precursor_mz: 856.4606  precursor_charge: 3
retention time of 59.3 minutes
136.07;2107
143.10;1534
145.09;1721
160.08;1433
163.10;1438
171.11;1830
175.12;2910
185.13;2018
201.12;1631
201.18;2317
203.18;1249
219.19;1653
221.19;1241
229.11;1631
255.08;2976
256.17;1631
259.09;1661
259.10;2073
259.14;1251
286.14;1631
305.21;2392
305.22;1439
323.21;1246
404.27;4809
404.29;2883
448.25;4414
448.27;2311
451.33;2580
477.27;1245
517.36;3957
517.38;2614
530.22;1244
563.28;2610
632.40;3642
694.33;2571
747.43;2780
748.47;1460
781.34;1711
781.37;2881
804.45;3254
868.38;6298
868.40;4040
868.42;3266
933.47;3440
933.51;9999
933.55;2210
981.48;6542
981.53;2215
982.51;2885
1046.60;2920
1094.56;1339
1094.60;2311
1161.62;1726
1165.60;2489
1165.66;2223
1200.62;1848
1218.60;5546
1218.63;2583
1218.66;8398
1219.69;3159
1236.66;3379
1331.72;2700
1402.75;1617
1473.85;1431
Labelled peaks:
y9 981.48
y8 868.38
b9 1218.60
b1 404.27
y4 448.25
b2 517.36
b3 632.40
b6 933.47
b5 804.45
b4 747.43
b10 1331.72
y5 563.28
y6 694.33
y11 1165.60
b9-H2O 1200.62
b8 1161.62
y7 781.34
int IAA 256.17
int IDG 286.14
b11 1402.75
y10 1094.56
y2-NH3 259.14
Proposed peptide: [iTRAQ8plex]-VLDN[Deamidated]GEIDGIAALISSMDATTR
Estimated probability: 99%
Alternatives: -
Molecular formula: C101[13C]7H183N28[15N]O40S
Calculated mass: 2566.3103 Da
Cleavages seen: 17 of 21
Protein match: Aminoacyl-transfer RNA synthetases class-II family profile domain-containing protein (Ahy_B05g076257, A0A444Z2V8)
Position in protein: 414-435
Organism: Arachis hypogaea
Observed mass: 2566.360 Da
Order taken from the database: I7-D8, A19-R22

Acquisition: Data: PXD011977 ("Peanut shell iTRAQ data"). Derived from Arachis hypogaea. Experimental condition: run type: fraction series; material: shell; extract: high-pH reversed-phase peptide fraction; itraq channels: mixed treatment conditions. Digested with trypsin. Acquisition was done on TripleTOF 5600.